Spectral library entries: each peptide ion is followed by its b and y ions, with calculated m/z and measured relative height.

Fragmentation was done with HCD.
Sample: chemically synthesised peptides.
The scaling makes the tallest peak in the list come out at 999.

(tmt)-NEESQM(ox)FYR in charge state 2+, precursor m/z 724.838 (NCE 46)
175.1190[999] (y1),
338.1823[220] (y2),
344.2131[529] (b1),
473.2557[829] (b2),
485.2507[260] (y3),
602.2983[959] (b3),
689.3303[629] (b4),
817.3889[649] (b5),
964.4243[10] (b6)

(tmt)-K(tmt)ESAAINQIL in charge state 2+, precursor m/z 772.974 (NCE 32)
132.1019[10] (y1),
245.1860[20] (y2),
473.2921[110] (b5^2),
529.8342[130] (b6^2),
586.8556[270] (b7^2),
650.8849[999] (b8^2),
707.4269[280] (b9^2),
874.5399[20] (b4),
945.5770[50] (b5),
1058.6610[50] (b6),
1172.7040[40] (b7),
1300.7626[20] (b8)

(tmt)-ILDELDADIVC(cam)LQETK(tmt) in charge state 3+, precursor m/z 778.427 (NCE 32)
239.1653[10] (y2^2),
343.2543[30] (b1),
367.7159[20] (y4^2),
376.2757[290] (y1),
424.2580[20] (y5^2),
456.3383[40] (b2),
477.3234[599] (y2),
504.2733[40] (y6^2),
571.3653[90] (b3),
606.3660[549] (y3),
700.4079[220] (b4),
734.4246[549] (y4),
813.4919[210] (b5),
847.5087[240] (y5),
928.5189[170] (b6),
999.5560[90] (b7),
1007.5393[370] (y6),
1106.6077[140] (y7),
1114.5829[999] (b8),
1227.6670[290] (b9),
1326.7355[260] (b10),
1486.7661[60] (b11),
1599.8501[20] (b12)

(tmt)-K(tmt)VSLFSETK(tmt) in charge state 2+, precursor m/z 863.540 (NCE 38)
376.2757[939] (y1),
477.3234[569] (y2),
587.4281[999] (b1),
686.4965[410] (b2),
693.3980[250] (y4),
773.5286[380] (b3),
840.4664[200] (y5),
886.6126[280] (b4),
1033.6810[250] (b5),
1040.5825[340] (y7),
1139.6510[280] (y8),
1249.7556[230] (b7)

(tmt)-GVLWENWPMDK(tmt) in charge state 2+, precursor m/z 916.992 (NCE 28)
287.1917[70] (b1),
376.2757[999] (y1),
386.2601[310] (b2),
491.3027[100] (y2),
499.3441[390] (b3),
622.3431[20] (y3),
685.4235[200] (b4),
719.3959[719] (y4),
814.4661[260] (b5),
905.4752[160] (y5),
928.5090[220] (b6),
1019.5182[150] (y6),
1114.5883[250] (b7),
1148.5608[110] (y7),
1334.6400[80] (y8),
1342.6815[10] (b9),
1447.7241[50] (y9),
1457.7085[120] (b10)

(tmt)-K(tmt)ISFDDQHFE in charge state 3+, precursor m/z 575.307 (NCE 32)
148.0604[30] (y1),
294.2177[40] (b1^2),
295.1288[150] (y2),
350.7597[50] (b2^2),
394.2757[40] (b3^2),
432.1878[60] (y3),
467.8099[30] (b4^2),
525.3234[180] (b5^2),
560.2463[20] (y4),
582.8369[909] (b6^2),
587.4281[20] (b1),
646.8661[999] (b7^2),
715.3956[80] (b8^2),
1164.6665[20] (b6),
1292.7251[20] (b7)

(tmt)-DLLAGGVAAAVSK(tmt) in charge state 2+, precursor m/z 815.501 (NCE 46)
345.1971[999] (b1),
376.2757[130] (y1),
458.2812[529] (b2),
463.3078[190] (y2),
562.3762[70] (y3),
571.3653[320] (b3),
633.4133[70] (y4),
642.4024[140] (b4),
643.4057[20] (y12^2),
699.4238[120] (b5),
704.4504[50] (y5),
756.4453[270] (b6),
775.4875[40] (y6),
855.5137[110] (b7),
926.5508[100] (b8),
988.5989[20] (y9),
997.5880[60] (b9),
1059.6360[10] (y10),
1068.6251[10] (b10)

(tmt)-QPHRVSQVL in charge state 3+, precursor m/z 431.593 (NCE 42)
132.1019[470] (y1),
231.1703[90] (y2),
296.6739[110] (b3^2),
358.2288[999] (b1),
359.2289[140] (y3),
374.7244[689] (b4^2),
424.2586[130] (b5^2),
455.2816[70] (b2),
467.7747[659] (b6^2),
468.2747[290] (y8^2),
531.8040[420] (b7^2),
592.3405[180] (b3),
934.5420[40] (b6),
935.5421[20] (y8),
1062.6006[20] (b7)

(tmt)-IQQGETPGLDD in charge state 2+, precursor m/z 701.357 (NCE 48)
134.0448[150] (y1),
249.0717[410] (y2),
343.2543[999] (b1),
362.1558[30] (y3),
419.1772[20] (y4),
471.3128[939] (b2),
516.2300[170] (y5),
599.3714[450] (b3),
656.3929[529] (b4),
785.4355[579] (b5),
886.4832[120] (b6),
1040.5574[20] (b8)

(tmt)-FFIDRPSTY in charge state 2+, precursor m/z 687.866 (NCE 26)
182.0812[50] (y1),
283.1288[140] (y2),
370.1609[10] (y3),
377.2386[380] (b1),
454.7632[789] (b5^2),
467.2137[250] (y4),
524.3070[210] (b2),
546.8056[80] (b7^2),
597.3295[380] (b8^2),
623.3148[999] (y5),
637.3911[190] (b3),
738.3417[90] (y6),
752.4180[949] (b4),
851.4258[140] (y7),
908.5192[110] (b5),
998.4942[410] (y8)

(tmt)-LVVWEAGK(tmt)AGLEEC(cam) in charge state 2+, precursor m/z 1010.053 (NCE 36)
179.0485[130] (y1),
343.2543[819] (b1),
442.3227[999] (b2),
541.3911[629] (b3),
671.4184[200] (b8^2),
706.9370[240] (b9^2),
727.4704[180] (b4),
735.4477[230] (b10^2),
791.9897[310] (b11^2),
856.5130[470] (b5),
921.0323[160] (b13^2),
1092.5557[130] (y8),
1163.5928[220] (y9),
1292.6354[80] (y10),
1478.7147[130] (y11)

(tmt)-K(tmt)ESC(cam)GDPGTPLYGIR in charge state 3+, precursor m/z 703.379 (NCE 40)
175.1190[220] (y1),
288.2030[10] (y2),
294.2177[30] (b1^2),
345.2245[60] (y3),
358.7390[90] (b2^2),
359.7159[20] (y6^2),
402.2550[50] (b3^2),
482.2703[50] (b4^2),
508.2878[90] (y4),
510.7811[60] (b5^2),
568.2946[939] (b6^2),
587.4281[30] (b1),
616.8209[30] (b7^2),
621.3719[50] (y5),
645.3317[140] (b8^2),
695.8555[110] (b9^2),
716.4707[20] (b2),
718.4246[270] (y6),
744.3818[10] (b10^2),
800.9239[30] (b11^2),
803.5027[10] (b3),
819.4723[40] (y7),
876.4938[100] (y8),
882.4556[10] (b12^2),
967.5083[20] (b14^2),
973.5466[999] (y9),
1020.5548[10] (b5),
1088.5735[10] (y10),
1135.5818[150] (b6),
1145.5950[20] (y11),
1305.6256[10] (y12),
1392.6576[20] (y13),
1521.7002[20] (y14)

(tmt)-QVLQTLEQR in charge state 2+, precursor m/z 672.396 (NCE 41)
175.1190[649] (y1),
303.1775[859] (y2),
358.2288[999] (b1),
432.2201[80] (y3),
457.2972[729] (b2),
545.3042[90] (y4),
570.3813[579] (b3),
646.3519[110] (y5),
698.4398[490] (b4),
774.4105[90] (y6),
799.4875[330] (b5),
887.4945[210] (y7),
912.5716[70] (b6),
986.5629[210] (y8),
1041.6141[70] (b7)